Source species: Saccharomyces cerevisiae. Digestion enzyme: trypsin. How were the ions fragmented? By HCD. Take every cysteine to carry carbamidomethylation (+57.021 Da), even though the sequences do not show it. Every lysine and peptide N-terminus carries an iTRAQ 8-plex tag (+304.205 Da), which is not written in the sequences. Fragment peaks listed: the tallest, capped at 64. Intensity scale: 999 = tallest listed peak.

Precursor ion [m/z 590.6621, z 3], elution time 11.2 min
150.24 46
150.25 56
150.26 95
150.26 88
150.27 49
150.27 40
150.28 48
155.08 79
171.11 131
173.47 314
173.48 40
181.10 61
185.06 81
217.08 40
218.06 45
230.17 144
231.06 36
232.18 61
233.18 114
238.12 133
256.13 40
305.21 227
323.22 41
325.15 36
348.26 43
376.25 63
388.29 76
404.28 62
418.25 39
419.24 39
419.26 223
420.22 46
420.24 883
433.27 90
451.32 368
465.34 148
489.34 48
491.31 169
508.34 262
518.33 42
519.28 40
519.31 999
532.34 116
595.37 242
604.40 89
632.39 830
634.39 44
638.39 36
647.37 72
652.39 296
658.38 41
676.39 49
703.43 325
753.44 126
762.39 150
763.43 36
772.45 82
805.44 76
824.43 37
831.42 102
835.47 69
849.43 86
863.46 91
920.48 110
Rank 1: DVLACGPTGSGK - near certain
Modified residues: only the fixed ones; Precursor error: +2.4 ppm; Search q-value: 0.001; From protein: ATP-dependent RNA helicase ROK1 (ROK1, P45818); Neutral mass: 1768.964 Da; Stretches of unproven order: none
Fragment matches:
150.24 46 ?
150.25 56 ?
150.26 95 ?
150.26 88 ?
150.27 49 ?
150.27 40 ?
150.28 48 ?
155.08 79 GP internal
171.11 131 ?
173.47 314 ?
173.48 40 ?
181.10 61 ?
185.06 81 ?
217.08 40 ?
218.06 45 CG internal
230.17 144 ?
231.06 36 ?
232.18 61 ?
233.18 114 ?
238.12 133 GPT-H2O internal
256.13 40 GPT internal
305.21 227 intact tag
323.22 41 ?
325.15 36 ?
348.26 43 ?
376.25 63 ?
388.29 76 ?
404.28 62 ?
418.25 39 ?
419.24 39 ?
419.26 223 ?
420.22 46 ?
420.24 883 b1+
433.27 90 ?
451.32 368 y1+
465.34 148 ?
489.34 48 ?
491.31 169 a2+
508.34 262 y2+
518.33 42 ?
519.28 40 ?
519.31 999 b2+
532.34 116 ?
595.37 242 y3+
604.40 89 a3+
632.39 830 b3+
634.39 44 y4-H2O+
638.39 36 ?
647.37 72 ?
652.39 296 y4+
658.38 41 ?
676.39 49 ?
703.43 325 b4+
753.44 126 y5+
762.39 150 ?
763.43 36 ?
772.45 82 ?
805.44 76 ?
824.43 37 ?
831.42 102 ?
835.47 69 a5+
849.43 86 ?
863.46 91 b5+
920.48 110 b6+